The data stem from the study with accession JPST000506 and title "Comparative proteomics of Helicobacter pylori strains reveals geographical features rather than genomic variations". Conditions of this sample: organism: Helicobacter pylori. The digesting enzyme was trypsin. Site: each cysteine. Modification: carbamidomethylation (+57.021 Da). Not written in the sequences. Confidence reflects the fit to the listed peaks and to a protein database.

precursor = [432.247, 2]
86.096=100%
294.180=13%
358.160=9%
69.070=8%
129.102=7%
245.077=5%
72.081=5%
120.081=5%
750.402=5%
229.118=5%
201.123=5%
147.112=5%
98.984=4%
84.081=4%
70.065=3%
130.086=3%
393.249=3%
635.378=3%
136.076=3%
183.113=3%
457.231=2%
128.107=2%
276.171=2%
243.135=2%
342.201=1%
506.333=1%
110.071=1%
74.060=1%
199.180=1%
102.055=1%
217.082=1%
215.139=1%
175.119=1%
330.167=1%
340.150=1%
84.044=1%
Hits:
#1 DIEVLFK	near certain, 98%
Modifications: none; Molecular formula: C41H66N8O12; Theoretical neutral mass: 862.4800 Da; Explained intensity: 81%; Measured neutral mass: 862.479 Da
Annotated peaks:
- 147.112: y1+
- 294.180: y2+
- 506.333: y4+
- 635.378: y5+
- 229.118: b2+
- 358.160: b3+
- 457.231: b4+
- 129.102: y1-H2O+
- 130.086: y1-NH3+
- 276.171: y2-H2O+
- 340.150: b3-H2O+
- 201.123: a2+
- 330.167: a3+
- 215.139: internal IE-CO
- 243.135: internal IE
- 342.201: internal IEV
- 72.081: imm V
- 84.044: imm E-H2O
- 84.081: imm K-NH3
- 86.096: imm L/I
- 102.055: imm E
- 120.081: imm F